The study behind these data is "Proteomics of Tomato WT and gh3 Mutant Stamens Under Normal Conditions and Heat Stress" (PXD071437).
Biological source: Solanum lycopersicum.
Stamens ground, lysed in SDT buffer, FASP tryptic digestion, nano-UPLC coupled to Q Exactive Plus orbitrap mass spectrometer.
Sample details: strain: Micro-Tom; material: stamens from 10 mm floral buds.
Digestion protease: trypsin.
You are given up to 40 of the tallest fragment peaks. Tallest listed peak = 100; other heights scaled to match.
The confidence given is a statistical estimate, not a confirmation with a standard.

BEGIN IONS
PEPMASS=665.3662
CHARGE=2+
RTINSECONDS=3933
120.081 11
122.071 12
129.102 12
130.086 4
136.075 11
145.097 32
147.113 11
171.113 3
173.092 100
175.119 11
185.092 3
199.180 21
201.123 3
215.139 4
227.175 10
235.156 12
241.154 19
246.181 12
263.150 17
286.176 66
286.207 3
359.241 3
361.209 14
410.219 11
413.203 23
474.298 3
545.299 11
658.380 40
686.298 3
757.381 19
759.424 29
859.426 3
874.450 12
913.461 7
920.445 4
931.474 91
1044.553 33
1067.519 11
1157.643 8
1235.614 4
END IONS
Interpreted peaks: y1 +K (147.113); y2 +V (246.181); y3 +D (361.209); y4 +I (474.298); y6 +PS (658.380); y7 +T (759.424); y8 +D (874.450); y9 +G (931.474); y10 +L (1044.553); y11 +L (1157.643); b2 +TA (173.092); b3 +L (286.176); y1-H2O (129.102); y1-NH3 (130.086); y9-H2O (913.461); a2 (145.097); internal-LG (171.113); internal-PS (185.092); internal-LL-CO (199.180); internal-SI (201.123); internal-LL (227.175); internal-PSID (413.203)
Leading candidate: TALLGDTPSIDVK, probability 0.99
Chemical formula: C58H100N14O21; Monoisotopic mass: 1328.7187 Da; Cleavages seen: 10 of 12; Species: Solanum lycopersicum; Peptide ends: one end was not made by the enzyme; Residues the ladder does not order: T1-A2, P8-S9